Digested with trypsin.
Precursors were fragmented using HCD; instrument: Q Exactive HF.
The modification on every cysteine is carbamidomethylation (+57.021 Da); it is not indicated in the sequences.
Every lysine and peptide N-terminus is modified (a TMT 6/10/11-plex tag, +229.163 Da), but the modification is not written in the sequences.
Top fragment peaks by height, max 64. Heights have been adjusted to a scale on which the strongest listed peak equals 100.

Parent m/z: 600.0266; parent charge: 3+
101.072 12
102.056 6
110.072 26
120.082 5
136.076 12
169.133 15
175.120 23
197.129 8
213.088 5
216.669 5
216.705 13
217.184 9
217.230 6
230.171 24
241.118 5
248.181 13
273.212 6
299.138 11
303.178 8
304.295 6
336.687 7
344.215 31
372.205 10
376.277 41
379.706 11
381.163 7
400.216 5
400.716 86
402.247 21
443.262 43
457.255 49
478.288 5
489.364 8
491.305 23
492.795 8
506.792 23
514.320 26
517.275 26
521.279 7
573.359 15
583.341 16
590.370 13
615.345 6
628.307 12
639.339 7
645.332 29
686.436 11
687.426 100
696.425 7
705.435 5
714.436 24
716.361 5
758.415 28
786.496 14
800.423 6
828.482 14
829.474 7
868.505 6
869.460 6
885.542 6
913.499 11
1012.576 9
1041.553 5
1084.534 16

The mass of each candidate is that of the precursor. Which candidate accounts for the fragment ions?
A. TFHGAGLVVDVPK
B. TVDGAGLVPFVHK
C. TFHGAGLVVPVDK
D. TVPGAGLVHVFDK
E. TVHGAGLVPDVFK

Choice C (TFHGAGLVVPVDK). Totals of matched b and y ions: 14 for A, 1 for B, 16 for C, 2 for D and 1 for E.

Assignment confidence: 0.99
Labelled peaks: immonium H = 110.072, immonium F = 120.082, internal VP-28 = 169.133, internal VP = 197.129, cleaved tag = 230.171, b4(2+) = 336.687, y4(2+) = 344.215, b5(2+) = 372.205, y1 = 376.277, b6(2+) = 400.716, b7(2+) = 457.255, b2 = 478.288, y2 = 491.305, b8(2+) = 506.792, y3 = 590.370, b3 = 615.345, y4 = 687.426, y5 = 786.496, b6 = 800.423, b7 = 913.499, b8 = 1012.576